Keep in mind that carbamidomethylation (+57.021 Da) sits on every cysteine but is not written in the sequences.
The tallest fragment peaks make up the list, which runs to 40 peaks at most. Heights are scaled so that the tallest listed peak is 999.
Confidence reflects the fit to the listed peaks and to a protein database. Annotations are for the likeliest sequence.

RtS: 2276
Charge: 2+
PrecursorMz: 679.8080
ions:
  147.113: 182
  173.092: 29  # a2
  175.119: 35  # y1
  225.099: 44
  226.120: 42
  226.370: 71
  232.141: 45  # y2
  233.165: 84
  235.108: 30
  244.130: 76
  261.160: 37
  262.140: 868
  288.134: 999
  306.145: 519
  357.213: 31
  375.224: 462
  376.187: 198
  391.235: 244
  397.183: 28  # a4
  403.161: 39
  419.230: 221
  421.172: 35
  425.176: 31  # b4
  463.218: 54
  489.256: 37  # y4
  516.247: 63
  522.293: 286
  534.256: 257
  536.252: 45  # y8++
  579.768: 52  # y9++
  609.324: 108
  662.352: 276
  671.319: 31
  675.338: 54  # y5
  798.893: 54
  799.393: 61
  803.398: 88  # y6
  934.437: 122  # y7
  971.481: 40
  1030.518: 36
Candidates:
* AESHMQWAWGR: 0.90
PTMs: none
Intensity explained: 9%
Protein match: Phosphatidate phosphatase LPIN3 (LPIN3, Q9BQK8)
Position in protein: 240-250
Species: Homo sapiens

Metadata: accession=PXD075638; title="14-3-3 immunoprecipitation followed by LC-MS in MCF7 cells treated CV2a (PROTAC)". Sample organism: Homo sapiens. The sample: strain: MCF7; material: cells; extract: pan-14-3-3 immunoprecipitation. Proteins were proteolysed with trypsin. Instrument: Orbitrap Exploris 480, HCD.